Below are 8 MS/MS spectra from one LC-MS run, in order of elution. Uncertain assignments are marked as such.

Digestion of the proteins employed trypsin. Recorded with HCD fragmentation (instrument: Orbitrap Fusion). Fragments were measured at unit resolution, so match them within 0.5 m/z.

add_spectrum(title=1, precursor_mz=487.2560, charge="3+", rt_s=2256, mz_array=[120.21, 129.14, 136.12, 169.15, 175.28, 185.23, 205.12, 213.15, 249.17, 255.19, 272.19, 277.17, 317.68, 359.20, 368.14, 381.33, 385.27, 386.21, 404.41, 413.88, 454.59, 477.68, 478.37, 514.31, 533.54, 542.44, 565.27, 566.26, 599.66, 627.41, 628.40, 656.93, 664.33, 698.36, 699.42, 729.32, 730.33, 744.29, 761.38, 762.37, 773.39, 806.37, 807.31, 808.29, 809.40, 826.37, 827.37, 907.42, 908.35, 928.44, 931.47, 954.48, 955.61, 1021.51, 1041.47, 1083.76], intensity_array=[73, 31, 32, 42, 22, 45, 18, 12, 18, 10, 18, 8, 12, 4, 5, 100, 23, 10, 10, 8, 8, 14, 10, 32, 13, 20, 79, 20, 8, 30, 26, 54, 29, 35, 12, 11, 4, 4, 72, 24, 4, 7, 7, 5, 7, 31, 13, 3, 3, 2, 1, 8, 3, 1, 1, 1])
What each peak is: y1 +R (175.28) | y2 +P (272.19) | y3 +L (385.27) | y4 +E (514.31) | y5 +L (627.41) | y6 +A (698.36) | y7 +Q (826.37) | y7 2+ (413.88) | y8 +K (954.48) | y8 2+ (477.68) | y9 +E (1083.76) | y9 2+ (542.44) | y10 2+ +N(deam) (599.66) | y12 2+ +GG (656.93) | b2 +FG (205.12) | b6 2+ (317.68) | y2-NH3 (255.19) | y7-NH3 (809.40) | y9-H2O 2+ (533.54) | b4-H2O (359.20) | b7-H2O (744.29) | b9-H2O (928.44) | immonium F (120.21) | y6 isotope (699.42) | y7 isotope (827.37) | y8 isotope (955.61)
Potential peptides:
1. FGGN(deam)EKQALELPR, highly likely, 95%

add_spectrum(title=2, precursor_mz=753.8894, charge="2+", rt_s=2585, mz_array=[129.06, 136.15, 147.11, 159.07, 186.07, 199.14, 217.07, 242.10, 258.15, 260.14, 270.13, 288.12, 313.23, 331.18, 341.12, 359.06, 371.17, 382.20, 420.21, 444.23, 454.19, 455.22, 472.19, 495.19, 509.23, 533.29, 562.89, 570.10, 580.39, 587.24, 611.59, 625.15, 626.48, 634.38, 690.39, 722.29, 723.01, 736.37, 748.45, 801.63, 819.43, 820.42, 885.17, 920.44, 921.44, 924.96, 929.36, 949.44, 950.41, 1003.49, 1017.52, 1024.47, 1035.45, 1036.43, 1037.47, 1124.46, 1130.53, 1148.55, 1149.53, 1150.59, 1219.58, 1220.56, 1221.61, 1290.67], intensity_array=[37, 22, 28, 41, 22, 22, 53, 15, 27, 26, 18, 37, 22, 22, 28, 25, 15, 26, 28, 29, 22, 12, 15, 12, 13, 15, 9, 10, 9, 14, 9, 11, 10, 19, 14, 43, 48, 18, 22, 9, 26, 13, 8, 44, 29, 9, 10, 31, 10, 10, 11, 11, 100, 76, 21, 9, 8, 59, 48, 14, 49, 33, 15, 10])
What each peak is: y1 +K (147.11) | y4 +SSV (420.21) | y5 +I (533.29) | y6 +T (634.38) | y7 +N (748.45) | y8 +A (819.43) | y9 +T (920.44) | y10 +D (1035.45) | y11 +L (1148.55) | y12 +A (1219.58) | y13 +A (1290.67) | b2 +TN(deam) (217.07) | b3 +A (288.12) | b4 +A (359.06) | b5 +L (472.19) | b6 +D (587.24) | y1-H2O (129.06) | y10-H2O (1017.52) | y11-H2O (1130.53) | b3-H2O (270.13) | b4-H2O (341.12) | b5-H2O (454.19) | b6-NH3 (570.10) | a3 (260.14) | a4 (331.18) | a5 (444.23) | y8 isotope (820.42) | y9 isotope (921.44) | y10 isotope (1036.43) | y11 isotope (1149.53) | y12 isotope (1220.56)
Potential peptides:
1. TN(deam)AALDTANTISSVK, almost certain, 98%

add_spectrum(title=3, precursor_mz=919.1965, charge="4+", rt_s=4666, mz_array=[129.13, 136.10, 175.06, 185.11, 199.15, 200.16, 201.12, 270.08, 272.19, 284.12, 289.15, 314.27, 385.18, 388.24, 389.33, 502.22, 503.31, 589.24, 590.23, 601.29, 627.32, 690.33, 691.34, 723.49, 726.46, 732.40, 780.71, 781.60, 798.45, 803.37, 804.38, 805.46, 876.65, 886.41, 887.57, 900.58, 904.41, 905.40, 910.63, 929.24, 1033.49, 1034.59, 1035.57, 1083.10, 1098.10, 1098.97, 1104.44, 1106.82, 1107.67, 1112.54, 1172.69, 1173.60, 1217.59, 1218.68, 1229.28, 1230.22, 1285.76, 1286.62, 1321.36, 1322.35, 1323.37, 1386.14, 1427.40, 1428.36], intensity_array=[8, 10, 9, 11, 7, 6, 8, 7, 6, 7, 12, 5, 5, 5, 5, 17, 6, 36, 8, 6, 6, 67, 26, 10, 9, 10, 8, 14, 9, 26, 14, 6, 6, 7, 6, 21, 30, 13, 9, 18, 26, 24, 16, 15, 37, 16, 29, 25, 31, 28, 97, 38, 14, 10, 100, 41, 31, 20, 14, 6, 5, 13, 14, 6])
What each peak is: y1 +R (175.06) | y2 +N (289.15) | y3 +V (388.24) | y4 +N (502.22) | y5 +S (589.24) | y6 +T (690.33) | y7 +L (803.37) | y8 +T (904.41) | y9 +E (1033.49) | y11 +IA (1217.59) | b3 2+ +AKG (129.13) | b4 +G (314.27) | b15 2+ (798.45) | b22 2+ (1106.82) | b23 2+ +M (1172.69) | b24 2+ +I (1229.28) | b25 2+ +I (1285.76) | b26 2+ +A (1321.36) | b27 2+ +E (1386.14) | y2-NH3 (272.19) | y8-H2O (886.41) | b22-H2O 2+ (1098.10) | b17 2+ or y17-H2O 2+ (900.58) | y10 or y21 2+ (1104.44) | immonium Y (136.10) | y4 isotope (503.31) | y5 isotope (590.23) | y6 isotope (691.34) | y7 isotope (804.38) | y8 isotope (905.40) | y11 isotope (1218.68)
Potential peptides:
1. AKGGGDETFVQGRYEGFGPN(deam)GSMIIAETLTSNVNR, more likely than not, 75%
2. something unlisted, less likely, 25%

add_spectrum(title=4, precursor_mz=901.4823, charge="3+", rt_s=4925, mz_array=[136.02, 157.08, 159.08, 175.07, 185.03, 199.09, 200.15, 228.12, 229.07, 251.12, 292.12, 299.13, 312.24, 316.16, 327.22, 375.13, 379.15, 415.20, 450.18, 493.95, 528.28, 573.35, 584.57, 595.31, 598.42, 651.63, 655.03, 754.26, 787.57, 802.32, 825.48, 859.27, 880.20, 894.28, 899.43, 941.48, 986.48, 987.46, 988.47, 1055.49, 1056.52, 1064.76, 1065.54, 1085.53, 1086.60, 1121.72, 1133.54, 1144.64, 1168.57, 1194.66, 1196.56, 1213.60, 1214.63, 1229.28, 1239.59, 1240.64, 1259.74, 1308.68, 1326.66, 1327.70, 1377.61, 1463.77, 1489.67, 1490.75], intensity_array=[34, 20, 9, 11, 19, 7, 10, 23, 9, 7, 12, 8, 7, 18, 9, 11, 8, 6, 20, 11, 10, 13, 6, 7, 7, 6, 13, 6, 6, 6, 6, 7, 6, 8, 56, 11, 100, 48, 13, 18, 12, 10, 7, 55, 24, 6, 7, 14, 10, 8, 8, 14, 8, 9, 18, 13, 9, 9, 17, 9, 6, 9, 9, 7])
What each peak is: y1 +R (175.07) | y3 +SI (375.13) | y5 +VV (573.35) | y7 +ND (802.32) | y8 +P (899.43) | y8 2+ (450.18) | y9 +S (986.48) | y9 2+ (493.95) | y10 +V (1085.53) | y11 +Q (1213.60) | y13 +SY (1463.77) | y21 2+ (1144.64) | y23 2+ +MV (1259.74) | b2 +AI (185.03) | b3 +M (316.16) | b4 +V (415.20) | b9 (941.48) | b10 +N (1055.49) | b10 2+ (528.28) | b11 +I (1168.57) | b12 +A (1239.59) | b13 +S (1326.66) | b14 +Y (1489.67) | y11-NH3 (1196.56) | b3-NH3 (299.13) | b8-NH3 (825.48) | b13-H2O (1308.68) | b13-H2O 2+ (655.03) | a2 or y1-H2O (157.08) | immonium Y (136.02) | y9 isotope (987.46) | b10 isotope (1056.52) | y10 isotope (1086.60) | y11 isotope (1214.63) | b12 isotope (1240.64) | b13 isotope (1327.70) | b14 isotope (1490.75)
Potential peptides:
1. AIMVN(deam)GRVVNIASYQVSPNDVVSIR, highly likely, 95%

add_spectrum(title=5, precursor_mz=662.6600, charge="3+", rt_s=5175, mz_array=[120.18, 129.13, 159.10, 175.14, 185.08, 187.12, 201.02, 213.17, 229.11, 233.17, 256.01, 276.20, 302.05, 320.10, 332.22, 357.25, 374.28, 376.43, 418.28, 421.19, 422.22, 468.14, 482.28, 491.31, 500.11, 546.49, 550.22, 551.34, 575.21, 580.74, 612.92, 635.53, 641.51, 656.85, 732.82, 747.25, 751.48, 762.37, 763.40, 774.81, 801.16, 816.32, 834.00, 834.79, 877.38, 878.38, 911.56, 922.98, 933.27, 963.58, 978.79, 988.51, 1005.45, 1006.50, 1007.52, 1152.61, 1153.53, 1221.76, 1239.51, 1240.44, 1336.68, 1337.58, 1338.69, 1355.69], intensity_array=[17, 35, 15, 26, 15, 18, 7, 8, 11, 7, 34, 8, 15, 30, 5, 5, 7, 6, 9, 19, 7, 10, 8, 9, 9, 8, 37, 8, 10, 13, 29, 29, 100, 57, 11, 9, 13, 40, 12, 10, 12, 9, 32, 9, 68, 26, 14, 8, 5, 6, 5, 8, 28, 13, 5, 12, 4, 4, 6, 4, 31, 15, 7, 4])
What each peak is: y1 +R (175.14) | y3 +FV (421.19) | y4 +E (550.22) | y5 2+ +L (332.22) | y6 +V (762.37) | y7 +D (877.38) | y8 +Q (1005.45) | y9 +F (1152.61) | y10 +S (1239.51) | y11 +P (1336.68) | y12 2+ +K (732.82) | y14 2+ +TT (834.00) | b2 +(carb)-M(ox)E (320.10) | b6 (747.25) | b6 2+ (374.28) | b8 2+ +SF (491.31) | b10 2+ +QD (612.92) | y2-H2O (256.01) | b2-H2O (302.05) | b7-H2O (816.32) | b8-H2O 2+ (482.28) | precursor-H2O 3+ (656.85) | immonium F (120.18) | y3 isotope (422.22) | y4 isotope (551.34) | y6 isotope (763.40) | y7 isotope (878.38) | y8 isotope (1006.50) | y9 isotope (1153.53) | y10 isotope (1240.44) | y11 isotope (1337.58)
Potential peptides:
1. (carb)-M(ox)ETTKPSFQDVLEFVR, more likely than not, 80%
2. something unlisted, less likely, 20%

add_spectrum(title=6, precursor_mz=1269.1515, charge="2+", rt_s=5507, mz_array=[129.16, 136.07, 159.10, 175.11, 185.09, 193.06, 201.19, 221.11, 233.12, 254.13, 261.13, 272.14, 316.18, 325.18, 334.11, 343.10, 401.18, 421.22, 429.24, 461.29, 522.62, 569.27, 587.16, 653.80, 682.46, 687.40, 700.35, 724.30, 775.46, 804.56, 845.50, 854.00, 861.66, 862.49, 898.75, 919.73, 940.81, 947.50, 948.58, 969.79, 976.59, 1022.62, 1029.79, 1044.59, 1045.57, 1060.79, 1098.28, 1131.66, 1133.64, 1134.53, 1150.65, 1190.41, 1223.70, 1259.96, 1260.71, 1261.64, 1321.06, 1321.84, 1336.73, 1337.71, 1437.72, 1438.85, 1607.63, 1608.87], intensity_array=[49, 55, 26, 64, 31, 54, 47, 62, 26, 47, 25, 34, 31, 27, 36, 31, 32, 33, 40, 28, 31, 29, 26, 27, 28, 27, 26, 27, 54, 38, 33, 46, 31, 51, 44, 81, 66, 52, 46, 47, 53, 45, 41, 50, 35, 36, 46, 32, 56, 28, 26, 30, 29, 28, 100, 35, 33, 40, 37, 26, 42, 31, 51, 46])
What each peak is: y1 +R (175.11) | y3 +LI (401.18) | y6 +NFL (775.46) | y8 +GD (947.50) | y12 (1336.73) | y13 +T (1437.72) | y15 2+ +GL (804.56) | y17 2+ +N(deam)D (919.73) | y20 2+ +EDL (1098.28) | y21 2+ +A (1133.64) | b2 +GT (159.10) | b3 +I (272.14) | b4 +A (343.10) | b6 +ED (587.16) | b7 +L (700.35) | b3-H2O (254.13) | b4-H2O (325.18) | b6-H2O (569.27) | b7-H2O (682.46) | precursor-H2O 2+ (1259.96) | y12 isotope (1337.71) | y13 isotope (1438.85)
Potential peptides:
1. GTIAEDLN(deam)DGLTGGFKGDNFLLIR, more likely than not, 65%
2. GTIAEDLNDGLTGGFKGDN(deam)FLLIR, less likely, 5%
3. something unlisted, less likely, 30%
These differ only in where the modification sits.

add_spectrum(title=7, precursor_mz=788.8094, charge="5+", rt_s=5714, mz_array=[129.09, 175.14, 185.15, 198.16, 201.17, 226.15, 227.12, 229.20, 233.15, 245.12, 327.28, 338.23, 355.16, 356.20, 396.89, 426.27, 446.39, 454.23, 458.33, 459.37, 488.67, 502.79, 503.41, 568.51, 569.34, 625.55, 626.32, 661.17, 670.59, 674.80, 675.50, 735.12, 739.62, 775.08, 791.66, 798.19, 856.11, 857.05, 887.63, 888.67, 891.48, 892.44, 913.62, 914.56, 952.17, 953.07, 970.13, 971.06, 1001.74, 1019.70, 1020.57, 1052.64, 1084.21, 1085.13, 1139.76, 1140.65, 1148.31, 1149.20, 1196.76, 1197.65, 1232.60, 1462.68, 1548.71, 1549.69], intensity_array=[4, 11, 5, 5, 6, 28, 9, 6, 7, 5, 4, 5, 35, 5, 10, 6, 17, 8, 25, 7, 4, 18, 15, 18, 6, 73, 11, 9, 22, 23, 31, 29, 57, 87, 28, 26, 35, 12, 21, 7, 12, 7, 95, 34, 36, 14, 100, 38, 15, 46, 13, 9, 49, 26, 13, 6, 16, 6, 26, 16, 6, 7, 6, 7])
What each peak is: y1 +R (175.14) | y4 +AVI (458.33) | y11 2+ (670.59) | y12 2+ +E (735.12) | y13 2+ +L (791.66) | y14 2+ +E (856.11) | y15 2+ +D (913.62) | y16 2+ +I (970.13) | y17 2+ +V (1019.70) | y18 2+ +E (1084.21) | y19 2+ +Q (1148.31) | y20 2+ +P (1196.76) | y20 3+ (798.19) | b6 2+ (396.89) | b7 +V (891.48) | b7 2+ (446.39) | b8 2+ +L (502.79) | b9 2+ +M (568.51) | b10 2+ +N (625.55) | b11 2+ +V (674.80) | b12 2+ +E (739.62) | b13 +A (1548.71) | b13 2+ (775.08) | b15 2+ +PQ (887.63) | b16 2+ +E (952.17) | b17 2+ +V (1001.74) | b2-H2O (233.15) | y4 isotope (459.37) | b7 isotope (892.44) | b13 isotope (1549.69)
Potential peptides:
1. LHK(ac)AHYVLMNVEAPQEVIDELETTFRFNDAVIR, highly likely, 90%

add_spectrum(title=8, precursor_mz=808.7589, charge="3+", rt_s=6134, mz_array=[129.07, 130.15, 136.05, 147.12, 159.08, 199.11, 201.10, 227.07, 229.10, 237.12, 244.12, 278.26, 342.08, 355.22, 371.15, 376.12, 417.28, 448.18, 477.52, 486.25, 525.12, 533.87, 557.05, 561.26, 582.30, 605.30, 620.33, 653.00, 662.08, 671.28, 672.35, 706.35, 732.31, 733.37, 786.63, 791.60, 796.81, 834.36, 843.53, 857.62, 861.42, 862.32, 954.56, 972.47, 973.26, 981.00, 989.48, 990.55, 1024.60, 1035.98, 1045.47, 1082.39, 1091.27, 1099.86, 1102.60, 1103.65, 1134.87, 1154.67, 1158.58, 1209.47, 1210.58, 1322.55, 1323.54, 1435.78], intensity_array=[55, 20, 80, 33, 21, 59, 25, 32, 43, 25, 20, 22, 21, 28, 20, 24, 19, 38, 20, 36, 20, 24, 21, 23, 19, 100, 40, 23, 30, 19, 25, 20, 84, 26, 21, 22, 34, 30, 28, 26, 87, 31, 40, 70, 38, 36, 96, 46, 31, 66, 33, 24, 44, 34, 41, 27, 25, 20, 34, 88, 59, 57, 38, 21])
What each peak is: y1 +K (147.12) | y2 +M (278.26) | y4 +GL (448.18) | y5 +I (561.26) | y7 +GN (732.31) | y8 +E (861.42) | y9 +Q (989.48) | y10 +I (1102.60) | b6 (706.35) | b7 +Q (834.36) | b10 +FLD (1209.47) | b10 2+ (605.30) | b11 +L (1322.55) | b11 2+ (662.08) | b12 +I (1435.78) | y1-H2O (129.07) | b11-H2O 2+ (653.00) | a2 (237.12) | immonium Y (136.05) | y7 isotope (733.37) | y8 isotope (862.32) | y9 isotope (990.55) | y10 isotope (1103.65) | b10 isotope (1210.58) | b11 isotope (1323.54)
Potential peptides:
1. YTN(deam)RGLQFLDLIQEGNIGLMK, highly likely, 85%
2. something unlisted, less likely, 15%